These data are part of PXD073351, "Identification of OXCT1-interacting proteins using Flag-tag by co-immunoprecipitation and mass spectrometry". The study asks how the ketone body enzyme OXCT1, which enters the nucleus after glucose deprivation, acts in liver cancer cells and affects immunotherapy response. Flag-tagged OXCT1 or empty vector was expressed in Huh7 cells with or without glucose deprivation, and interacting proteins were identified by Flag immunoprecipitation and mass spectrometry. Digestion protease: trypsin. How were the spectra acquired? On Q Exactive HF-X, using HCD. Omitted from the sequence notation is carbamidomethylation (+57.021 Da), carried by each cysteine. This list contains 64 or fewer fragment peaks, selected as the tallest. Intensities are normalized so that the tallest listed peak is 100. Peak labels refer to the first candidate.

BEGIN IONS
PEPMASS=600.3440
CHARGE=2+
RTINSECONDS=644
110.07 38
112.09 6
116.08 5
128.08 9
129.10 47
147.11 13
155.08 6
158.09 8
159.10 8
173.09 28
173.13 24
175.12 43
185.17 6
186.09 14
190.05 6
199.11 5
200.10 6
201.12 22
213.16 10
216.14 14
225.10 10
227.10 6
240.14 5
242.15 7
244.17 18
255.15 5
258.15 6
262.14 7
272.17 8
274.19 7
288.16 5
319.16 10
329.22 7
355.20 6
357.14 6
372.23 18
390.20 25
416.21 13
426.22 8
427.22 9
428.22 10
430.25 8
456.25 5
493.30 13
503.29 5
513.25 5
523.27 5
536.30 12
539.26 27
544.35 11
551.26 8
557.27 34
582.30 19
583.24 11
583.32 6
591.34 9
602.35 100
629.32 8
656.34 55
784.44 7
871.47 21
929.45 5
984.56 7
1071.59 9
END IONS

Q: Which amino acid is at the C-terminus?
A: R, that is, arginine.

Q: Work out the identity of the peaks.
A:
175.12 y1 +R
272.17 y2 +P
430.25 y4 +GT
656.34 y6 +PE
784.44 y7 +K
871.47 y8 +S
984.56 y9 +I
1071.59 y10 +S
536.30 y10++
216.14 b2 +KS
329.22 b3 +I
544.35 b5 +SK
158.09 y1-NH3
255.15 y2-NH3
199.11 b2-NH3
456.25 b9-NH3++
591.34 precursor-H2O++
288.16 internal SIS
355.20 internal KPE
112.09 immonium R-NH3

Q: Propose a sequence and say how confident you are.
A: KSISKPEGTPR
Match confidence: very strong